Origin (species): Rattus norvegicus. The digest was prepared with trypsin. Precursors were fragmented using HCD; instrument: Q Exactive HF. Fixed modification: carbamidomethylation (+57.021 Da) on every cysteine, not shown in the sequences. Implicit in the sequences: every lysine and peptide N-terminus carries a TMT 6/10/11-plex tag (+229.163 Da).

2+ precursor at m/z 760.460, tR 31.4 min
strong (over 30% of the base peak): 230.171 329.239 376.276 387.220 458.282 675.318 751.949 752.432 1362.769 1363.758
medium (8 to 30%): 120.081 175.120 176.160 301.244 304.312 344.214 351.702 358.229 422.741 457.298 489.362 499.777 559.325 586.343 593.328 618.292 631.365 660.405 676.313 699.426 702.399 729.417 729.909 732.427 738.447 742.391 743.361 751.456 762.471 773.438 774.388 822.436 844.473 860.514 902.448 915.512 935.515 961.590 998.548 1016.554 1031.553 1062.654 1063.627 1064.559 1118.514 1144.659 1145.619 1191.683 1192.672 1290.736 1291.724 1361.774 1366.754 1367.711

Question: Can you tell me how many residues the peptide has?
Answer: The peptide has 10 residues.

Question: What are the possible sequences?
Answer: {"VETTVTGNIK": "fairly high, 95%"}

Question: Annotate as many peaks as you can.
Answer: 376.276 = y1 | 489.362 = y2 | 961.590 = y7 | 1062.654 = y8 | 1191.683 = y9 | 329.239 = b1 | 458.282 = b2 | 559.325 = b3 | 1031.553 = b8 | 1144.659 = b9 | 301.244 = a1 | 751.456 = prec-18^2+ | 751.949 = prec-17^2+ | 230.171 = tag ion
Probable co-eluting peptide: QTTAAAAATFSEQVGGGSGGAGR/3 at m/z 761.05, with 175.120 = y1 | 631.365 = b4 | 675.318 = y9 | 702.399 = b5 | 773.438 = b6 | 774.388 = y10 | 844.473 = b7 | 902.448 = y11 | 915.512 = b8 | 1016.554 = b9 | 1118.514 = y13